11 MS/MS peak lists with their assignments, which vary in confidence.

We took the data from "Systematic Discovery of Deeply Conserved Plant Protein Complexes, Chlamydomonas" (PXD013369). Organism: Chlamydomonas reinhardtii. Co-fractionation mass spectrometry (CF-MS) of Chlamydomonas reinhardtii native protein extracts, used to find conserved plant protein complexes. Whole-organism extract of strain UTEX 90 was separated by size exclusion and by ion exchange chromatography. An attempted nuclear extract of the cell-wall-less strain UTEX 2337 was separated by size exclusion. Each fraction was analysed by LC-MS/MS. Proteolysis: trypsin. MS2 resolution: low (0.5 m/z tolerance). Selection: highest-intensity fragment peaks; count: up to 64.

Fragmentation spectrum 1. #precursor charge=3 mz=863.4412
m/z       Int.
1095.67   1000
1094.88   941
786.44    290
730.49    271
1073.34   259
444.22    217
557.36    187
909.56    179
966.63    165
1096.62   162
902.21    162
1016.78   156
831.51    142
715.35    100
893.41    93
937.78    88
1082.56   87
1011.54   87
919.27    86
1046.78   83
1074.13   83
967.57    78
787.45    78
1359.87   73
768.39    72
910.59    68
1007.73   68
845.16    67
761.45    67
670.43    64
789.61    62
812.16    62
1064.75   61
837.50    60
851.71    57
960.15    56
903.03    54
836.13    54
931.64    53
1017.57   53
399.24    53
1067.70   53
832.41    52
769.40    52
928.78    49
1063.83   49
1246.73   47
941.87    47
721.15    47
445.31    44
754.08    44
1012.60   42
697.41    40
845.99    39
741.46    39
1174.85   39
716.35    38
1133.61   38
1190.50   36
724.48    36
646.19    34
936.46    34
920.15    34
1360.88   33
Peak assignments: 444.22 (y4), 670.43 (y6), 741.46 (y7), 909.56 (y9), 966.63 (y10), 1067.70 (y11), 754.08 (y16^2), 789.61 (y17^2), 902.21 (y20^2), 937.78 (y21^2), 715.35 (b8), 786.44 (b9), 1011.54 (b12), 1082.56 (b13), 761.45 (b18^2), 960.15 (b23^2), 1073.34 (b25^2), 724.48 (y7-NH3), 697.41 (b8-H2O), 768.39 (b9-H2O), 831.51 (b20-H2O^2), 557.36 (y5 or b6), 1016.78 (y23^2 or b24^2), 445.31 (y4+i), 716.35 (b8+i), 787.45 (b9+i), 910.59 (y9+i), 967.57 (y10+i), 1012.60 (b12+i)
Plausible peptides:
#1 QAQSAASAAPGAAPAEAATGPAALLPDGR (confidence 90%)

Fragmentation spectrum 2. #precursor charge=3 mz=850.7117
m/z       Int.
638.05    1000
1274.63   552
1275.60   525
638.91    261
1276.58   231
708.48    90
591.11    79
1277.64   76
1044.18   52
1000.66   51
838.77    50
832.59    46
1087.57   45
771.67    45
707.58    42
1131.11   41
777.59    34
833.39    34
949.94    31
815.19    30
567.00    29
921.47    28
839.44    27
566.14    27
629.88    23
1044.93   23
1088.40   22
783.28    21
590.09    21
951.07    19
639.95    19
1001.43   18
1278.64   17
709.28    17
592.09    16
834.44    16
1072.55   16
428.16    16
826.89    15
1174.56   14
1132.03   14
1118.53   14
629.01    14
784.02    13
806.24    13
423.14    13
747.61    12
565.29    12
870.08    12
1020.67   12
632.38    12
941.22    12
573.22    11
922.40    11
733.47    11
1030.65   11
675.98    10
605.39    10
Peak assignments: 921.47 (y9), 949.94 (y17^2), 1000.66 (y18^2), 1044.18 (y19^2), 1087.57 (y20^2), 1131.11 (y21^2), 815.19 (b15^2), 922.40 (y9+i)
Plausible peptides:
#1 DSSSSSTC[Carbamidomethyl]NMDTEKVSTTPTVSTK (confidence 99%)

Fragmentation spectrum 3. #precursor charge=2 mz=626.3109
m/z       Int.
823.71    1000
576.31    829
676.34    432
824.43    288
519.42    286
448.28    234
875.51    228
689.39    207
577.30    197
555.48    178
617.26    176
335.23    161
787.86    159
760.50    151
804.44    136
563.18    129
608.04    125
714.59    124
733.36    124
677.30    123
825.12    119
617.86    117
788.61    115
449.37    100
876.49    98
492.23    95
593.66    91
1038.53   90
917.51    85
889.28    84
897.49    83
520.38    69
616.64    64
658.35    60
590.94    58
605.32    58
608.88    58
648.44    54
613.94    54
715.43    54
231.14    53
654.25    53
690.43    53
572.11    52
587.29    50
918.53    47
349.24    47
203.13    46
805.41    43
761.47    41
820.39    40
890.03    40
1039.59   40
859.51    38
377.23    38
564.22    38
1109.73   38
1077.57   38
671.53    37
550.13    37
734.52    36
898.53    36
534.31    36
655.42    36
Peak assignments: 335.23 (y2), 448.28 (y3), 519.42 (y4), 576.31 (y5), 689.39 (y6), 760.50 (y7), 875.51 (y8), 1038.53 (y9), 1109.73 (y10), 555.48 (y10^2), 590.94 (y11^2), 377.23 (b4), 492.23 (b5), 563.18 (b6), 676.34 (b7), 733.36 (b8), 804.44 (b9), 917.51 (b10), 1077.57 (b11), 658.35 (b7-H2O), 349.24 (a4), 648.44 (a7), 617.26 (prec-H2O^2), 520.38 (y4+i), 564.22 (b6+i), 577.30 (y5+i), 677.30 (b7+i), 690.43 (y6+i), 734.52 (b8+i), 761.47 (y7+i), 805.41 (b9+i), 876.49 (y8+i), 918.53 (b10+i), 1039.59 (y9+i)
Plausible peptides:
#1 AAAYDALGALC[Carbamidomethyl]R (confidence 99%)

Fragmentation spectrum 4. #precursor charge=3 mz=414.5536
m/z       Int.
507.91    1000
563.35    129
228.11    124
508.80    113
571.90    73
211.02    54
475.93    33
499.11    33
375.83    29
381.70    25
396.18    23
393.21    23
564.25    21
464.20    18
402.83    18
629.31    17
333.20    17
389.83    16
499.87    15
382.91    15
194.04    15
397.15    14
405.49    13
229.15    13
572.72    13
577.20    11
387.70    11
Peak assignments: 507.91 (y9^2), 571.90 (y10^2), 228.11 (b2), 211.02 (b2-NH3), 396.18 (b3-H2O)
Plausible peptides:
#1 VQWGGHILGM[Oxidation]K (confidence 90%)

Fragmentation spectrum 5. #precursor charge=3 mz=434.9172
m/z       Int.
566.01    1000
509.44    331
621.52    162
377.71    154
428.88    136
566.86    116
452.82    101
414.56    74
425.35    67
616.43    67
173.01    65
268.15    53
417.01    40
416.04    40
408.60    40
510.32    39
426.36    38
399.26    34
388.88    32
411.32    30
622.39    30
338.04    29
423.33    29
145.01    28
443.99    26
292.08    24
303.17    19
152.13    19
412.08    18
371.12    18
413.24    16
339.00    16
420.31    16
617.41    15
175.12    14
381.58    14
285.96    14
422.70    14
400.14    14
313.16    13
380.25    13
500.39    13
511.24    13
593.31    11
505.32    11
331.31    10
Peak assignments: 388.88 (y7^2), 452.82 (y8^2), 509.44 (y9^2), 566.01 (y10^2), 377.71 (y10^3), 616.43 (y11^2), 173.01 (b2), 399.26 (b4), 268.15 (b3-H2O), 145.01 (a2), 428.88 (prec-H2O^3)
Plausible peptides:
#1 ATLLQATVSDKR (confidence 99%)

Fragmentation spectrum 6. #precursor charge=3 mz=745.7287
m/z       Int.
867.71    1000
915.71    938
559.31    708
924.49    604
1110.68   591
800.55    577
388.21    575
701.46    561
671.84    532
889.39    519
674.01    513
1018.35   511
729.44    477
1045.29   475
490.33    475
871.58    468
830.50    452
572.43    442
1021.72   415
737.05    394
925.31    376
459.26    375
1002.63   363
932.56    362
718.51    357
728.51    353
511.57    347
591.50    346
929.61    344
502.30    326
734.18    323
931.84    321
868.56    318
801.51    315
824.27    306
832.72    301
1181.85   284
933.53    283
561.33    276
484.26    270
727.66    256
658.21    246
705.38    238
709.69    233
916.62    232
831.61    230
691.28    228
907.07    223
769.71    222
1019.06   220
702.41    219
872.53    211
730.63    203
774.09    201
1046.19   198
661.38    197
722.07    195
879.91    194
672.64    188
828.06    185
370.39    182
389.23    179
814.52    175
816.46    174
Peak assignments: 388.21 (y3), 459.26 (y4), 572.43 (y5), 701.46 (y6), 800.55 (y7), 871.58 (y8), 559.31 (y11^2), 824.27 (y17^2), 867.71 (y18^2), 1018.35 (y21^2), 502.30 (b5), 718.51 (b16^2), 832.72 (b18^2), 889.39 (b19^2), 1045.29 (b22^2), 370.39 (y3-H2O), 484.26 (b5-H2O), 816.46 (b9-H2O), 674.01 (b15-H2O^2), 561.33 (a6), 924.49 (b20^2 or y19^2), 702.41 (y6+i), 801.51 (y7+i), 872.53 (y8+i)
Plausible peptides:
#1 AETSISTGSVSVSSAAVELAQLK (confidence 99%)

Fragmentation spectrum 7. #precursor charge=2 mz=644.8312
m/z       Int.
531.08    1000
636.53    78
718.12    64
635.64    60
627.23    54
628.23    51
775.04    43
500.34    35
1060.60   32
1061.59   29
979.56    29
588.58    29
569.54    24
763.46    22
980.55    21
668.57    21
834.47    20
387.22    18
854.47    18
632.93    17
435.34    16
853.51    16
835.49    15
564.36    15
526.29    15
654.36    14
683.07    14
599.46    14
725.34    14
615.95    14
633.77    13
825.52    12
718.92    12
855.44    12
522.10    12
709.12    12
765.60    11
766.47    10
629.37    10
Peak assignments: 763.46 (y6), 1060.60 (y9), 531.08 (y9^2), 588.58 (y10^2)
Plausible peptides:
#1 LDPEAQAEFLR (confidence 99%)

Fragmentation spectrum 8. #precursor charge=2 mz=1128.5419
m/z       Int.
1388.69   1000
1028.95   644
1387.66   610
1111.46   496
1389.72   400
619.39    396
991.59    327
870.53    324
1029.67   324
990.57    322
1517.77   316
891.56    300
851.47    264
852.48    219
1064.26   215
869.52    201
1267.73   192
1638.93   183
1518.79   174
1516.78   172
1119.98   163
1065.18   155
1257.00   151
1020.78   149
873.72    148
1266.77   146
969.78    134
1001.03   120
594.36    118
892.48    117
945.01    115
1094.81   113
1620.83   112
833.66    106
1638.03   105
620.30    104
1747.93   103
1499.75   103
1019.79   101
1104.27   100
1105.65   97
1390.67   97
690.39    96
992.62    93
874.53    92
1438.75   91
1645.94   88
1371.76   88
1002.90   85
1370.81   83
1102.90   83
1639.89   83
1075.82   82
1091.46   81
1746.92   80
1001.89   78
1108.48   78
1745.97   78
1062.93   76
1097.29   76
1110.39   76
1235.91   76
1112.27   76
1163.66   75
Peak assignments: 619.39 (y6), 690.39 (y7), 891.56 (y9), 990.57 (y10), 1105.65 (y11), 1387.66 (y14), 1516.78 (y15), 1745.97 (y17), 873.72 (y17^2), 1028.95 (y21^2), 1064.26 (y22^2), 869.52 (b9), 1266.77 (b13), 1499.75 (y15-NH3), 594.36 (b7-H2O), 851.47 (b9-H2O), 1620.83 (b17-NH3), 620.30 (y6+i), 892.48 (y9+i), 1746.92 (y17+i)
Plausible peptides:
#1 EAPAAATKEPQGDVSNAPSNSSK (confidence 99%)

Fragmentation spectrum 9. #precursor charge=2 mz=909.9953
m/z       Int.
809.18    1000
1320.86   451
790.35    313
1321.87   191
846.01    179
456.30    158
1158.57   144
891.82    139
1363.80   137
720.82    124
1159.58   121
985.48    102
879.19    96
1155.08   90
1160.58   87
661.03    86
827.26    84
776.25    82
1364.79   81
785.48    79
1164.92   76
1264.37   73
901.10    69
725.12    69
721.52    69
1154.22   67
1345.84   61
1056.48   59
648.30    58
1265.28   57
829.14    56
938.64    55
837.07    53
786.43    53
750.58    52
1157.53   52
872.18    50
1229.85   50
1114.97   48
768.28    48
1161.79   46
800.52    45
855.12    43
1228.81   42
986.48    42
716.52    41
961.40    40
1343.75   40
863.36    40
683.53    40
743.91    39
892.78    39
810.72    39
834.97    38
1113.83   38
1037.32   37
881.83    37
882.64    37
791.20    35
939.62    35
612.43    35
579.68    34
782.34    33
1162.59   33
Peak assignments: 456.30 (y4), 612.43 (y6), 683.53 (y7), 1320.86 (y14), 661.03 (y14^2), 1363.80 (b15), 809.18 (y17^2 or b9), 1321.87 (y14+i), 1364.79 (b15+i)
Plausible peptides:
#1 TTPAQPGGVQAQAGVPAIR (confidence 90%)

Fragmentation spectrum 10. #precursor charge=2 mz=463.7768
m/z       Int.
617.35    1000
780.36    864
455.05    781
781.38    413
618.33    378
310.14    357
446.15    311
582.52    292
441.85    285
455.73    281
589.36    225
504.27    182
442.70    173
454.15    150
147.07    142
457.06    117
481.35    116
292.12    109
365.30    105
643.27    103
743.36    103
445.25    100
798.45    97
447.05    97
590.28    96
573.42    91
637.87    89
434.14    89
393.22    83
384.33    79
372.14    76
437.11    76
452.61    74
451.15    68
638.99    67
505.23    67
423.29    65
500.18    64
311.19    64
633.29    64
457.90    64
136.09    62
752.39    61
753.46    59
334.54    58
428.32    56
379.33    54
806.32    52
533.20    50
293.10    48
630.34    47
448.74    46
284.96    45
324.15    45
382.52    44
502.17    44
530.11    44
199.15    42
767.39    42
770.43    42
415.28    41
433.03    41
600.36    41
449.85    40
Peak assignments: 147.07 (y1), 310.14 (y2), 423.29 (y3), 770.43 (y6), 504.27 (b4), 617.35 (b5), 780.36 (b6), 292.12 (y2-H2O), 324.15 (b3-NH3), 600.36 (b5-NH3), 589.36 (a5), 455.05 (prec-H2O^2), 136.09 (Imm-Y), 505.23 (b4+i), 618.33 (b5+i), 781.38 (b6+i)
Plausible peptides:
#1 RIAYIYK (confidence 95%)

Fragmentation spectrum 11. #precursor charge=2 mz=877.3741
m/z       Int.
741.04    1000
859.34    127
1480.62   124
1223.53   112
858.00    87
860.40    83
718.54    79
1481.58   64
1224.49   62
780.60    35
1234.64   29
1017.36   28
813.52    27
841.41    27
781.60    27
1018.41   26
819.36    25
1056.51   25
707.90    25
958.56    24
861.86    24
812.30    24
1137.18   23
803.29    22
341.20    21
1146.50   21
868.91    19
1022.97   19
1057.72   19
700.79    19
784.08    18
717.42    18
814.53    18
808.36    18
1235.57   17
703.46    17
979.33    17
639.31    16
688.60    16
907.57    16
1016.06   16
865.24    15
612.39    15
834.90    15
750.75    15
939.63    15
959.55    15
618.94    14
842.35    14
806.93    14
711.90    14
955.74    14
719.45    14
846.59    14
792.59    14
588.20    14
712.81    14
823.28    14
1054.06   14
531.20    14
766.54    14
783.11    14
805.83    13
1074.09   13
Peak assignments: 819.36 (y7), 1223.53 (y11), 1480.62 (y13), 741.04 (y13^2), 1224.49 (y11+i), 1481.58 (y13+i)
Plausible peptides:
#1 C[Carbamidomethyl]IPC[Carbamidomethyl]PSGYWSNEGAR (confidence 60%)